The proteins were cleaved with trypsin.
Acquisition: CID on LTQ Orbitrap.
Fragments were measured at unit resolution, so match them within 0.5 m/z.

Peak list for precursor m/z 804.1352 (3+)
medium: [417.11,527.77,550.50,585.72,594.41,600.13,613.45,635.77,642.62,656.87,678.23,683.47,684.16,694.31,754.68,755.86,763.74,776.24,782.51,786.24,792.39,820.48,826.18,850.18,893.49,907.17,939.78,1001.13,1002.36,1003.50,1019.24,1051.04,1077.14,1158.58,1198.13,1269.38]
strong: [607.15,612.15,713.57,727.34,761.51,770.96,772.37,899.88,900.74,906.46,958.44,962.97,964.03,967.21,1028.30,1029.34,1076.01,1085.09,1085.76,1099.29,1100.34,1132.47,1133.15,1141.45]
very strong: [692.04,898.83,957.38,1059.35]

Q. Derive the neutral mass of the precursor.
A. 2409.384 Da, i.e. (m/z − 1.00728) × 3.

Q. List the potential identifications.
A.
1. KLEKIPYGVIAVAAGEGVHALFK | 99%

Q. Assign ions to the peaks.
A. y(7) = 770.96 | y(9) = 957.38 | y(11) = 1099.29 | y(11)++ = 550.50 | y(13) = 1269.38 | y(21)++ = 1085.09 | y(22)+++ = 761.51 | b(5) = 612.15 | b(14)++ = 727.34 | b(15)++ = 755.86 | b(16)++ = 820.48 | b(18)++ = 898.83 | b(19)++ = 967.21 | b(21)++ = 1059.35 | b(22)++ = 1132.47 | y(12)++ or y(18)+++ = 600.13 | b(13)++ or y(14)++ = 692.04 | y(10) or b(9) = 1028.30 | b(10) or y(22)++ = 1141.45 | y(9) isotope = 958.44 | y(11) isotope = 1100.34

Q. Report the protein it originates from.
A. DhaL domain-containing protein (C8U37_12628, A0A2T5IAE7), residues 335 to 357.

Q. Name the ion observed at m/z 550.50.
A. The ion at m/z 550.50 is y(11)++, corresponding to the last 11 residues (AAGEGVHALFK), charge 2+.

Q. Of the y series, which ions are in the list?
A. y7, y9, y11, y13, y21 and y22.